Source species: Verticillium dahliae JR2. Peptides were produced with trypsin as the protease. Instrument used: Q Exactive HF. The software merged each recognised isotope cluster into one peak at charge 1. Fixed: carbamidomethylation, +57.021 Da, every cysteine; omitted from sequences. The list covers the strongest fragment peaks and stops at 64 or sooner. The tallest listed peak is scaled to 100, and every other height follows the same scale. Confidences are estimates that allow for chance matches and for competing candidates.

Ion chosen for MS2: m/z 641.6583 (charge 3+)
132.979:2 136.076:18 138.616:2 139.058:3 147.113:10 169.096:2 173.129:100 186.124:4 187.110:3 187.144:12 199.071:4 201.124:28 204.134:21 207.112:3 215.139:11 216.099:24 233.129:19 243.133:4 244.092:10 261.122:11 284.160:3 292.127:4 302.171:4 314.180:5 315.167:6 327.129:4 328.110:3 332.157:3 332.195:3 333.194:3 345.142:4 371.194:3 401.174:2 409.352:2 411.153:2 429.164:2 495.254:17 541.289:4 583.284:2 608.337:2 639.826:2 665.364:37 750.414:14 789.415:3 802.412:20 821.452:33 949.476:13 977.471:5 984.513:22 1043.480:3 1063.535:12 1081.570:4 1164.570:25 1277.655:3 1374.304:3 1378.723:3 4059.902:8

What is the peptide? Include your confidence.
SLTNETLTNFHGIYQGK [very strong, 99%]

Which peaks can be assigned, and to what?
imm. Y: 136.076
y1: 147.113
a2: 173.129
y2-H2O: 186.124
y2-NH3: 187.110
int(LT-CO): 187.144
b2: 201.124
y2: 204.134
int(LT): 215.139
int(TN): 216.099
int(NE): 244.092
b3-H2O: 284.160
int(YQ): 292.127
b3: 302.171
y3-H2O: 314.180
y3-NH3: 315.167
int(TNE-H2O): 327.129
y3: 332.195
int(TNE): 345.142
y4: 495.254
y5: 608.337
y6: 665.364
y7: 802.412
y8: 949.476
y9: 1063.535
y10: 1164.570
y11: 1277.655
y12: 1378.723

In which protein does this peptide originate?
Pyruvate decarboxylase (VDGE_00903, A0A444S9I2), residues 260 to 276 (not unique: other genes encoding it, 1).

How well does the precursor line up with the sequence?
Against the calculated m/z of 641.6584, the error is -0.2 ppm.